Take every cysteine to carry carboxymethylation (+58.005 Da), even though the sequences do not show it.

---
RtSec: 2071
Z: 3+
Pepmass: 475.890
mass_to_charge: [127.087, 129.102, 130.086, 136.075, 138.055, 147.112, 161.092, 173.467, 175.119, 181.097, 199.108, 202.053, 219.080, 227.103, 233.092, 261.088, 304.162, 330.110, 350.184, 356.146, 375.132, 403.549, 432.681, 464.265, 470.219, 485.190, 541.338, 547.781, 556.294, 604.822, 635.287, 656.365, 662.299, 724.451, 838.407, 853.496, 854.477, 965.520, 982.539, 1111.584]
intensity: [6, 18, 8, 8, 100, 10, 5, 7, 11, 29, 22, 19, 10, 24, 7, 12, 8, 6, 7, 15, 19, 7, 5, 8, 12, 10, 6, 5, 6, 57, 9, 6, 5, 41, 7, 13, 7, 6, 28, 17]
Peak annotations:
  175.119 y1
  304.162 y2
  635.287 y10^2
  470.219 precursor-17^3
Sequence: RAETACFREER
Match probability: 85%
Chemical formula: C57H92N20O21S | Matched intensity: 7% | Cleavages seen: 3 of 10 | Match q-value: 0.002 | Residues the ladder does not order: A2-E9

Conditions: The biological material was derived from Homo sapiens. Recorded for this sample: material: immortalized podocytes, streptavidin pulldown; treatment: BioID bait Cdc42; genotype: wild type. Cleavage enzyme: trypsin. Instrument | Orbitrap Fusion.